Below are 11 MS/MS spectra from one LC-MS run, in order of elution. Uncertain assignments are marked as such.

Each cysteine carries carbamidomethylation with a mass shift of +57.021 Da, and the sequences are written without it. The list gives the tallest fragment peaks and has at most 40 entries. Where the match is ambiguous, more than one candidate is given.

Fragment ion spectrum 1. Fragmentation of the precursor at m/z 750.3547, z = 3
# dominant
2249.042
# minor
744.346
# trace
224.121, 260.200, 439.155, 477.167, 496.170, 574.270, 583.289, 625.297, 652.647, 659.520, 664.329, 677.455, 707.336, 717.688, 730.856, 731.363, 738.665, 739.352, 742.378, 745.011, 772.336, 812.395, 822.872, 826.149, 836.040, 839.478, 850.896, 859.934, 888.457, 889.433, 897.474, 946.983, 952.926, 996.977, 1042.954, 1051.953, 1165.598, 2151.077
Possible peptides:
  EETNGPSNQKPVKS[Phospho]PDNSIK, 0.75
  EETNGPSNQKPVKSPDNS[Phospho]IK, 0.10
Neutral mass: 2248.042 Da
Fragment annotation (best match): y2+ 260.200 | y10-NH3++ 574.270 | y18+++ 664.329 | y19+++ 707.336 | p-H3PO4+++ 717.688 | y7-H3PO4+ 742.378 | p-H2O+++ 744.346 | y15++ 859.934 | y18-H3PO4++ 946.983 | b19-H2O++ 1042.954 | b19++ 1051.953 | p+ 2249.042

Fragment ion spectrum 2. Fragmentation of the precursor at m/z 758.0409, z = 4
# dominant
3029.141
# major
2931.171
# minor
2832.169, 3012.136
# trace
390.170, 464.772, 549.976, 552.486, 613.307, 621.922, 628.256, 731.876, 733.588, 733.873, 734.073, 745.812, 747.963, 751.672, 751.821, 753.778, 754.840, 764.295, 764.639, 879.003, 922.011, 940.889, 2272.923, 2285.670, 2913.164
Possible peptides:
  EHEEGRDS[Phospho]EEGPRCGSS[Phospho]EDLHDSVR, 0.25
  EHEEGRDS[Phospho]EEGPRCGS[Phospho]SEDLHDSVR, 0.25
Neutral mass: 3028.134 Da
Fragment annotation (best match): y5+ 613.307 | b13-H3PO4++ 745.812 | p-NH3++++ 753.778 | y16++ 940.889 | p+ 3029.141

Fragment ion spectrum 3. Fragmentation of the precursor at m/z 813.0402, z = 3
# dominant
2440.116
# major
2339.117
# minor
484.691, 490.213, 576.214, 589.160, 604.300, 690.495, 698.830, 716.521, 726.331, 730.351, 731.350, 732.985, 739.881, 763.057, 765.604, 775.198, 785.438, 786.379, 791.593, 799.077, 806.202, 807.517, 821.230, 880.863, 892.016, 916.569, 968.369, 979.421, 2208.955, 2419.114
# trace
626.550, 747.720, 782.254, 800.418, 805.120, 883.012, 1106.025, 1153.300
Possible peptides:
  TKPTQAAGPSS[Phospho]PQKPPT[Phospho]PEETK, 0.20
  TKPTQAAGPSS[Phospho]PQKPPTPEET[Phospho]K, 0.10
  T[Phospho]KPTQAAGPSSPQKPPT[Phospho]PEETK, 0.05
  TKPTQAAGPS[Phospho]SPQKPPT[Phospho]PEETK, 0.05
Neutral mass: 2436.099 Da
Fragment annotation (best match): b14++ 730.351

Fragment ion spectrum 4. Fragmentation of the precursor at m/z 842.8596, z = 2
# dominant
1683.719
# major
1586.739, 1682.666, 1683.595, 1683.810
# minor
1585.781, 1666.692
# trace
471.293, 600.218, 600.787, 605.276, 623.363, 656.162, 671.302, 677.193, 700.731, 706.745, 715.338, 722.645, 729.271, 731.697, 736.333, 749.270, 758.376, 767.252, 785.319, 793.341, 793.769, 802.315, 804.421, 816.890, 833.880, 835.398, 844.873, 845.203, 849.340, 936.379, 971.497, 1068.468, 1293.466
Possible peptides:
  ASESNQPS[Phospho]PGSTLSSR, 0.55
Neutral mass: 1683.705 Da
Fragment annotation: b6-NH3+ 600.218 | y8+ 804.421 | y10+ 1068.468

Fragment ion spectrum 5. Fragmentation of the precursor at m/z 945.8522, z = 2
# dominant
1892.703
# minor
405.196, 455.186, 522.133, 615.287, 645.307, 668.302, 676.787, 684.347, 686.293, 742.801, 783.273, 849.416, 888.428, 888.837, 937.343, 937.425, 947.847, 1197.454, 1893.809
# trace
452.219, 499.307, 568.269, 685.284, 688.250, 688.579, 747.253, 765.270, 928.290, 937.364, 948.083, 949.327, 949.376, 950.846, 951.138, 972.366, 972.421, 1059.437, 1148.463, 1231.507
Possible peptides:
  Y[Phospho]YDSRPGGY[Phospho]GYGYGR, 0.45
  YY[Phospho]DSRPGGY[Phospho]GYGYGR, 0.40
Neutral mass: 1889.690 Da
Fragment annotation (best match): y4+ 452.219 | b3+ 522.133 | y5+ 615.287 | y12-NH3++ 676.787 | y12++ 685.284 | y13++ 742.801 | b5-H2O+ 747.253 | b5+ 765.270 | p-NH3++ 937.343 | y8+ 972.366

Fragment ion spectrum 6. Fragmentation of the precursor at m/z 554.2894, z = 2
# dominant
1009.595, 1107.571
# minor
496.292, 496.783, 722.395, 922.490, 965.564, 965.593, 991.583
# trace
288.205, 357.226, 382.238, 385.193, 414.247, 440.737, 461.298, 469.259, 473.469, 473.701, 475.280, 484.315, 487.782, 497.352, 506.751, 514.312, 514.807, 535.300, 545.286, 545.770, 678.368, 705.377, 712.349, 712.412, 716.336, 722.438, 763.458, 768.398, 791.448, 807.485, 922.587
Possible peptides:
  NAPLRTS[Phospho]IR, 0.80
  NAPLRT[Phospho]SIR, 0.10
Neutral mass: 1106.564 Da
Fragment annotation (best match): y2+ 288.205 | y3-H3PO4+ 357.226 | b5-NH3+ 535.300 | p-H2O++ 545.286 | p-NH3++ 545.770 | y5+ 712.349 | b7-H3PO4+ 722.395 | y7+ 922.490 | p+ 1107.571

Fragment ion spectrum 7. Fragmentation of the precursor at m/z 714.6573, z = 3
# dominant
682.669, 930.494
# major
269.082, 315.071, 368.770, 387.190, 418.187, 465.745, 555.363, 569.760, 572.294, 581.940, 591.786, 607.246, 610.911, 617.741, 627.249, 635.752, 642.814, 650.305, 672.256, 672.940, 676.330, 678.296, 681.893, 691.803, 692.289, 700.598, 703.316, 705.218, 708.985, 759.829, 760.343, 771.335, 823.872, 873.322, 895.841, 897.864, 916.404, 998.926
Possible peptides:
  KELS[Phospho]QNTDESGLNDEAIAK, 0.25
  KELSQNT[Phospho]DESGLNDEAIAK, 0.15
  KELSQNTDES[Phospho]GLNDEAIAK, 0.15
Neutral mass: 2140.950 Da
Fragment annotation (best match): internal ESGL 387.190 | y9++ 465.745 | b12-H3PO4++ 642.814 | b12++ 691.803 | p-NH3+++ 708.985 | b16-NH3++ 897.864 | y9+ 930.494 | y18-NH3++ 998.926

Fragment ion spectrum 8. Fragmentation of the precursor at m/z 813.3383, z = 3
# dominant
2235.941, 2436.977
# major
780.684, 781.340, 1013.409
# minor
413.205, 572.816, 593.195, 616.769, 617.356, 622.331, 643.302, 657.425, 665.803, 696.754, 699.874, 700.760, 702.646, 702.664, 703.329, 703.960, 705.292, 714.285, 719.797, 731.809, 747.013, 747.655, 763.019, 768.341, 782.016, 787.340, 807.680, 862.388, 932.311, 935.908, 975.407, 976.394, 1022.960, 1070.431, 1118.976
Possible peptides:
  SDPLGSTQDHALSQES[Phospho]SEPGCR, 0.30
  SDPLGSTQDHALS[Phospho]QESSEPGCR, 0.25
Neutral mass: 2436.993 Da
Fragment annotation (best match): b4+ 413.205 | y6+ 705.292 | p-H3PO4+++ 780.684 | y17-H3PO4++ 935.908 | b18++ 975.407 | y17-NH3++ 976.394 | y18++ 1013.409 | y20+ 2235.941

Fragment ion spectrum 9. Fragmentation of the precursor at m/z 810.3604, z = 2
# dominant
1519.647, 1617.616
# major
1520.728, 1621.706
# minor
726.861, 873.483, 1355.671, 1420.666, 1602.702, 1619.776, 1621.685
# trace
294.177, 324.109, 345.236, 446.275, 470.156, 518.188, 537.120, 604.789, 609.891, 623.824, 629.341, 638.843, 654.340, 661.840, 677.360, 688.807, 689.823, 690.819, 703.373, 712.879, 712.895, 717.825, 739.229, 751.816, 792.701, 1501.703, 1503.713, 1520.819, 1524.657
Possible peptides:
  S[Phospho]PGRS[Phospho]PDLAPHLGR, 0.60
Neutral mass: 1618.706 Da
Fragment annotation: y12-H3PO4++ 629.341 | y13++ 726.861 | y12+ 1355.671

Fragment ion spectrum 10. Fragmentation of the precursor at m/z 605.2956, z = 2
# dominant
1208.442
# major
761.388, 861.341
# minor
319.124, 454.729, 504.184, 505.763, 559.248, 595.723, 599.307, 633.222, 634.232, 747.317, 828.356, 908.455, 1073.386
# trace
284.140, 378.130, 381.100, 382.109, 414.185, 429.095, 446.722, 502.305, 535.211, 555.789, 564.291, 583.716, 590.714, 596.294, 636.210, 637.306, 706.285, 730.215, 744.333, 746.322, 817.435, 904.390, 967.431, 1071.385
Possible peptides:
  EATFQM[Oxidation]ELPK, 0.60
Neutral mass: 1208.577 Da
Fragment annotation: y7++ 454.729 | b5-H2O+ 559.248 | p-H2O++ 596.294 | b6-H2O+ 706.285 | y6+ 761.388 | y7+ 908.455

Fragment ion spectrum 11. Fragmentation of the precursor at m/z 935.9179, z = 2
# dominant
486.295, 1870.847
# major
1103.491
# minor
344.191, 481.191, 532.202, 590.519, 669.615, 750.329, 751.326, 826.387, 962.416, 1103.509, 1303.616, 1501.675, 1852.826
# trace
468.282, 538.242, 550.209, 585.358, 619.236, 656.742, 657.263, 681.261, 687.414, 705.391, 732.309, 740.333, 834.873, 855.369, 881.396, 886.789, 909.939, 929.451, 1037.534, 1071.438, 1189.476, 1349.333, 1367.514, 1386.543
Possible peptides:
  TTYDSSLSSY[Phospho]TVPLEK, 0.80
  TTYDSSLSSYT[Phospho]VPLEK, 0.10
  TTYDSSLSS[Phospho]YTVPLEK, 0.05
Neutral mass: 1869.821 Da
Fragment annotation (best match): y4-H2O+ 468.282 | b4+ 481.191 | y4+ 486.295 | b5-H2O+ 550.209 | y5+ 585.358 | b7-H2O+ 750.329 | y14++ 834.873 | b8+ 855.369 | y7+ 929.451 | y9+ 1103.509 | y11+ 1303.616 | b12-H2O+ 1367.514

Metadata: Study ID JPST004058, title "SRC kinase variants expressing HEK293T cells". Sample species: Homo sapiens. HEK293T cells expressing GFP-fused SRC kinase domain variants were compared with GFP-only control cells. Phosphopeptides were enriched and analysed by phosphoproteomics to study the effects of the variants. Enzyme: trypsin.